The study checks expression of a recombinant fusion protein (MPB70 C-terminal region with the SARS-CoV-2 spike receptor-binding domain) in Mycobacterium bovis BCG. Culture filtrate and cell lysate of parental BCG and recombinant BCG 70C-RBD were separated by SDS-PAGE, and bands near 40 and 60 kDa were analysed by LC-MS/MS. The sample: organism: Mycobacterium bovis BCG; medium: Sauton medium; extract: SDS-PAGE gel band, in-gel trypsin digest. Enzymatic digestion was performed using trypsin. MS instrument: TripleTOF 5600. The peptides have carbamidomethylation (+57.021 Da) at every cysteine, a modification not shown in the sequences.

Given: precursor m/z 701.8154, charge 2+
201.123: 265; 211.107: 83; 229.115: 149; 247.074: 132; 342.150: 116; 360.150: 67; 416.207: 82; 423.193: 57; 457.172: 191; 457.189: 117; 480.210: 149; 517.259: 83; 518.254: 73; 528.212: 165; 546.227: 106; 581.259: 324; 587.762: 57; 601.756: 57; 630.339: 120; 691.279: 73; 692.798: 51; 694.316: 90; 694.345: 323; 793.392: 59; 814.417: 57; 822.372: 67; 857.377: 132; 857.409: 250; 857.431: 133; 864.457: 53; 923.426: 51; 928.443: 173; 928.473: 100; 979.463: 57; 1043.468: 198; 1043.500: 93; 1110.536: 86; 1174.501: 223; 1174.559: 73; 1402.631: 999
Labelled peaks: 423.193 = y3, 480.210 = y4, 581.259 = y5, 694.345 = y6, 857.409 = y7, 928.443 = y8, 1043.468 = y9, 1174.501 = y10, 587.762 = y10^2, 229.115 = b2, 546.227 = b5, 822.372 = b7, 923.426 = b8, 517.259 = y5-CH4SO, 211.107 = b2-H2O, 342.150 = b3-H2O, 457.172 = b4-H2O, 528.212 = b5-H2O, 691.279 = b6-H2O, 201.123 = a2, 692.798 = parent-H2O^2, 1402.631 = parent, 247.074 = int MD
Top hit: EVMDAYLTGM(ox)EK [99%]
Molecular formula: C59H95N13O22S2 | Monoisotopic mass: 1401.6156 Da | Error: +0.5 ppm | Backbone bonds with an ion: 8 of 11 | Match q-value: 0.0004 | Order not fixed by the main ion series: E1-V2, M10-K12